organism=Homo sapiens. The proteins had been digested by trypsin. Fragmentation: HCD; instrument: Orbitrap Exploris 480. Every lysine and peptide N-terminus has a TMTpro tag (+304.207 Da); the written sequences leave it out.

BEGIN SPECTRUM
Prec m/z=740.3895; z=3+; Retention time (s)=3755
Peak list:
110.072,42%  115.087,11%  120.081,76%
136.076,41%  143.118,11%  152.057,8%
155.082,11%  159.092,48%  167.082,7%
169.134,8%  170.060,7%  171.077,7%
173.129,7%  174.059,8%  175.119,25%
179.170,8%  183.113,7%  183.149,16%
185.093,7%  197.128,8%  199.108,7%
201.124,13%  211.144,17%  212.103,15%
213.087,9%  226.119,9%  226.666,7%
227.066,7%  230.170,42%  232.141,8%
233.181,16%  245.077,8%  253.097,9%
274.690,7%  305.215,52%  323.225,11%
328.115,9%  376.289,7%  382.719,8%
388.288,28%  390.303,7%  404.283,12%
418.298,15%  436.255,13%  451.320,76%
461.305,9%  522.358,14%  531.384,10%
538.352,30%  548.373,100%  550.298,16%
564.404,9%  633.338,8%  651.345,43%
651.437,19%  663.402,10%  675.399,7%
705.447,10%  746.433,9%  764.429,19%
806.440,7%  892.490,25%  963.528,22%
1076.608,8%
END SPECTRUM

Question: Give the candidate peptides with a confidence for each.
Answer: MNTLQAIWM(ox)M(ox)DPK (prob. 0.99)

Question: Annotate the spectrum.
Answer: 451.320 -> y1+; 548.373 -> y2+; 274.690 -> y2++; 663.402 -> y3+; 436.255 -> b1+; 550.298 -> b2+; 651.345 -> b3+; 764.429 -> b4+; 892.490 -> b5+; 963.528 -> b6+; 1076.608 -> b7+; 746.433 -> y4-CH4SO+; 633.338 -> b3-H2O+; 159.092 -> immonium W; 305.215 -> whole tag

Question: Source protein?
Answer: Heat shock protein 75 kDa, mitochondrial (TRAP1, Q12931), residues 292 to 304.

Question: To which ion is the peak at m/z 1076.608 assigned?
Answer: The ion at m/z 1076.608 is b7+, corresponding to the first 7 residues (MNTLQAI), charge 1+.

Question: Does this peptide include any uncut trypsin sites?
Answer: It has none.

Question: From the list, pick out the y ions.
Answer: y1, y2 and y3.